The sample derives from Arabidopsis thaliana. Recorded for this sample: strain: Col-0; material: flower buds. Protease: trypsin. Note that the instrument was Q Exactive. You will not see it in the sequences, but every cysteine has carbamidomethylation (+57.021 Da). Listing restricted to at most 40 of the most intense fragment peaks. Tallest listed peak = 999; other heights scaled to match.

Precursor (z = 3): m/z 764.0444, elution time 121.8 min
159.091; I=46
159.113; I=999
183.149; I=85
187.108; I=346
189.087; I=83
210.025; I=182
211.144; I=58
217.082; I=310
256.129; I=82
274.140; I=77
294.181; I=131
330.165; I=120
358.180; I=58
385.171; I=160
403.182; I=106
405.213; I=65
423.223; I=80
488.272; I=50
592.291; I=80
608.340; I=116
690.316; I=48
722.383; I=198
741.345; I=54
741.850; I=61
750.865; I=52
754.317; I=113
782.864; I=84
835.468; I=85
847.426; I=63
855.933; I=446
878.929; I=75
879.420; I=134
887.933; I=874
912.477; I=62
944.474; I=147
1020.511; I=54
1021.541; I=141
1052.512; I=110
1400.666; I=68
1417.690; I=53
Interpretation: SVSELPIM[+15.9949]H[+15.9949]QDWLNGKEFK 65%
What each peak is: y2+ (294.181), y3+ (423.223), y5+ (608.340), y6+ (722.383), y7+ (835.468), y8+ (1021.541), y11+ (1417.690), y12++ (782.864), y14++ (887.933), y15++ (944.474), y17++ (1052.512), b2+ (187.108), b3+ (274.140), b4+ (403.182), y3-H2O+ (405.213), y11-NH3+ (1400.666), y12-CH4SO++ (750.865), y14-CH4SO++ (855.933), y14-H2O++ (878.929), y14-NH3++ (879.420), y15-CH4SO++ (912.477), y17-CH4SO++ (1020.511), b3-H2O+ (256.129), b4-H2O+ (385.171), a2+ (159.113), int. LP-CO (183.149), int. SE-CO (189.087), int. LP (211.144), int. SE (217.082), int. SEL (330.165), int. PIM[+15.9949] (358.180), int. PIM[+15.9949]H[+15.9949]QD (754.317), imm W (159.091)